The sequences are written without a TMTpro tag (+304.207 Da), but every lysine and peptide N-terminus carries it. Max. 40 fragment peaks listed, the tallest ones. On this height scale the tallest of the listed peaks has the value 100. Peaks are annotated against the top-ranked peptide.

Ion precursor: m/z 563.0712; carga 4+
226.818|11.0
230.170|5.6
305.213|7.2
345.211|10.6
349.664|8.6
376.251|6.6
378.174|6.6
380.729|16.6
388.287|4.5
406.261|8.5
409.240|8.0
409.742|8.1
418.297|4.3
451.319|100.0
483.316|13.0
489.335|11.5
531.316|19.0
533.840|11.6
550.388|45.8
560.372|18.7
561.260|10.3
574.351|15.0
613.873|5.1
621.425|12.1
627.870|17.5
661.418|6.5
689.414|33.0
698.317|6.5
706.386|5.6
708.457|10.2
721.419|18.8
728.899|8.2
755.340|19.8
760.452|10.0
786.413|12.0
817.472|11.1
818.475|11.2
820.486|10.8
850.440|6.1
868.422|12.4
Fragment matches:
451.319: y1 +K
550.388: y2 +V
418.297: b1 +I
483.316: b3^2+ +DK
533.840: b4^2+ +T
627.870: b6^2+ +GM
728.899: b8^2+ +SD
786.413: b9^2+ +D
850.440: b10^2+ +Q
661.418: y3-NH3
305.213: cleaved tag
Suggested sequence: IDKTGMSDDQVK - confident
Mass error: +0.1 ppm | Share of listed intensity explained: 41% | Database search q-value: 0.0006 | Protein: Uncharacterized protein (Bd0952, Q6MPA7) | Order not shown by the fragments: D2-K3, G5-M6, S7-D8
Looks chimeric with: TPAFVIGHGEEAR, 3+, precursor 563.31. Ions: y5 561.260, b3 574.351, y6 698.317, b4 721.419, y7 755.340, b5 820.486, y8 868.422

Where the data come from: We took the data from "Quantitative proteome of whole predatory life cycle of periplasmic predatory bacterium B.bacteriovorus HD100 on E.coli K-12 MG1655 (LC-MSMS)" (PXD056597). The sample material stems from Bdellovibrio bacteriovorus HD100. Sample conditions: strain: HD100 and K-12 MG1655; material: cell pellet; genotype: wild type; medium: Ca/HEPES buffer. Proteins were subjected to digestion with trypsin. Instrument: Orbitrap Fusion Lumos.